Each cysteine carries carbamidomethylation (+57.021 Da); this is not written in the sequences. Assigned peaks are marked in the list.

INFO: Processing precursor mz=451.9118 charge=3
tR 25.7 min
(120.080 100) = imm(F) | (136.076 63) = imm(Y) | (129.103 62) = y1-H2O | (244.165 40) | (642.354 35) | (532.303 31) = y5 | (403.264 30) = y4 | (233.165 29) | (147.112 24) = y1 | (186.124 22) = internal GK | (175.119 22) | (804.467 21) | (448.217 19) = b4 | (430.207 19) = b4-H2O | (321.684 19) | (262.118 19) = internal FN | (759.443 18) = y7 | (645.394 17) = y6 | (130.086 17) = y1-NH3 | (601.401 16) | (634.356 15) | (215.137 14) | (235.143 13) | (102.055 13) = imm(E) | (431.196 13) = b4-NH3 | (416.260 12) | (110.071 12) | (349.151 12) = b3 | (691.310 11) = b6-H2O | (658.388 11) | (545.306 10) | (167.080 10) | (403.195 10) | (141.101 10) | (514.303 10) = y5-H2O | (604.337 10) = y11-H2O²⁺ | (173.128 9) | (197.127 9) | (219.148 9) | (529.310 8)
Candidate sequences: {"QGYVFNIEAGKK": "confident"}
Monoisotopic mass: 1352.7089 Da; Error: +3.5 ppm; Intensity explained: 60%; Backbone bonds with an ion: 7 of 11; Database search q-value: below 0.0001

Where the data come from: Sample from Arabidopsis thaliana. The study asks how heat stress changes the nuclear proteome of Arabidopsis seedlings. Nuclei were isolated from 15-day-old Col-0 seedlings at 22 °C, after 37 °C for 4 h or 24 h, and after 24 h recovery at 22 °C, with three biological replicates each, and analysed by label-free quantification. Sample conditions: strain: Col-0; material: seedling nuclei; time: 15-day-old seedlings; medium: MS medium with 1% sucrose; extract: nuclear protein extract. Digestion: trypsin. For these measurements the instrument was Q Exactive Plus.